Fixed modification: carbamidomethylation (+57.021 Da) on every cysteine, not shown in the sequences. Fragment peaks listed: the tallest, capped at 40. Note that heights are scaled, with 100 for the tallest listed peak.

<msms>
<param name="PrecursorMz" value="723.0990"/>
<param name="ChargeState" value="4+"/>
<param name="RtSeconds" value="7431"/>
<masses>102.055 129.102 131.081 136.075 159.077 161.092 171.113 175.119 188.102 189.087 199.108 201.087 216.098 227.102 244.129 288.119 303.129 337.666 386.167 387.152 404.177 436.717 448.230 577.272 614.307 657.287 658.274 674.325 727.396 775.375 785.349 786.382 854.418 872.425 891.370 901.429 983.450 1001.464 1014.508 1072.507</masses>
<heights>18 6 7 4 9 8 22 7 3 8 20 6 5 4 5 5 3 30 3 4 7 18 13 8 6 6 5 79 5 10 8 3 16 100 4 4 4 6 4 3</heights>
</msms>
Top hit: TSNTN[Deamidated]GVDTILDKVDGVSAEPTPESWR
Assignment confidence: likely
Lower-ranked matches: -
Precursor neutral mass: 2888.367 Da
Assigned peaks: 872.425 [y7], 674.325 [y5], 337.666 [y5^2], 171.113 [PT-CO internal], 199.108 [PT internal], 436.717 [y7^2], 102.055 [immonium E], 854.418 [y7-H2O], 448.230 [y3], 775.375 [y6], 159.077 [SA internal], 161.092 [a2], 577.272 [y4], 189.087 [b2], 131.081 [SA-CO internal], 404.177 [b4], 175.119 [y1], 657.287 [b7-H2O], 1001.464 [y8], 201.087 [AE internal], 288.119 [SAE internal], 216.098 [NT internal], 244.129 [DK internal], 658.274 [b7-NH3], 387.152 [b4-NH3], 983.450 [y8-H2O], 227.102 [EP internal], 891.370 [b9], 188.102 [NT-CO internal], 1072.507 [y9], 303.129 [b3], 386.167 [b4-H2O]

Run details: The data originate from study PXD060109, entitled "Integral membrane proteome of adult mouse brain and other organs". The sample analysed here came from Mus musculus. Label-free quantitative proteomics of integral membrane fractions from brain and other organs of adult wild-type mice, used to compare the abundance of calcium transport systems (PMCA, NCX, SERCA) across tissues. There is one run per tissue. Protease: trypsin.